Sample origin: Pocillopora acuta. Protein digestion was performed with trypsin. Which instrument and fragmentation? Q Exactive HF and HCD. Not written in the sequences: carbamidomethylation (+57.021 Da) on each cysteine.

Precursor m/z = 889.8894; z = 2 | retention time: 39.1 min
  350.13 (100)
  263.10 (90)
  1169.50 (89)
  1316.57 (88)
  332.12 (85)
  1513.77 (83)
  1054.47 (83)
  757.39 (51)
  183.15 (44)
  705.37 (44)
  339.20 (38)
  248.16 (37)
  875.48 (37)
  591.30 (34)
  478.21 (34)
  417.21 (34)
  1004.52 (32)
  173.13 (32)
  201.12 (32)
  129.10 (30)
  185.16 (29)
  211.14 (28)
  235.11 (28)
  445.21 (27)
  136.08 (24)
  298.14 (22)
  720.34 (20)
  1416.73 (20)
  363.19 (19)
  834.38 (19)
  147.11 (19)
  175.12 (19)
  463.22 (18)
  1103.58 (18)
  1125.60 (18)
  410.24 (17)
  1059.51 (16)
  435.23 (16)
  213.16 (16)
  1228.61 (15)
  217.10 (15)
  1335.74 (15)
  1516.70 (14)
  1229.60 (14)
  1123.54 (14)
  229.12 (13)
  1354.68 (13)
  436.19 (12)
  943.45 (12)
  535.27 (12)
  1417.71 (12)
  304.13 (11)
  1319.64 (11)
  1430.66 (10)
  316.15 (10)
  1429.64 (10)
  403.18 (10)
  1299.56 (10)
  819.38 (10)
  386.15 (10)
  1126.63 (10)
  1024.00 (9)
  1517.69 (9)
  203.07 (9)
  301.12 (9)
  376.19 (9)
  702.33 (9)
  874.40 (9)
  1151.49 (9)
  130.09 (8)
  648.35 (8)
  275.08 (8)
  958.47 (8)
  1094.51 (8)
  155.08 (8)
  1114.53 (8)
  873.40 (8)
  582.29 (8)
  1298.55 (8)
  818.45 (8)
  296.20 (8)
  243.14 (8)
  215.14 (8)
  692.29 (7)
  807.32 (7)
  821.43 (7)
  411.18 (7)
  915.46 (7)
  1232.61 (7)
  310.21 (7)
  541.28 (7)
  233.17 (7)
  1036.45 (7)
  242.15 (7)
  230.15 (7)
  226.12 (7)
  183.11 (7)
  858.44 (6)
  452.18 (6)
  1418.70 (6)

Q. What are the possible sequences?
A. FDSLFDYGNELDDTK
Confidence: confident, 99%
Alternative assignments: none found

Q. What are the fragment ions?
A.
| m/z | ion |
|---|---|
| 147.11 | y1 |
| 248.16 | y2 |
| 363.19 | y3 |
| 478.21 | y4 |
| 591.30 | y5 |
| 720.34 | y6 |
| 834.38 | y7 |
| 1054.47 | y9 |
| 1169.50 | y10 |
| 1316.57 | y11 |
| 1429.64 | y12 |
| 263.10 | b2 |
| 350.13 | b3 |
| 463.22 | b4 |
| 129.10 | y1-H2O |
| 130.09 | y1-NH3 |
| 230.15 | y2-H2O |
| 702.33 | y6-H2O |
| 1036.45 | y9-H2O |
| 1151.49 | y10-H2O |
| 1298.55 | y11-H2O |
| 332.12 | b3-H2O |
| 445.21 | b4-H2O |
| 235.11 | a2 |
| 435.23 | a4 |
| 173.13 | internal SL-CO |
| 183.11 | internal SL-H2O |
| 201.12 | internal SL |
| 203.07 | internal DS |
| 229.12 | internal LD |
| 298.14 | internal DSL-H2O |
| 301.12 | internal GNE |
| 316.15 | internal DSL |
| 376.19 | internal LFD |
| 136.08 | immonium Y |
| 1299.56 | y11-H2O isotope |
| 1430.66 | y12 isotope |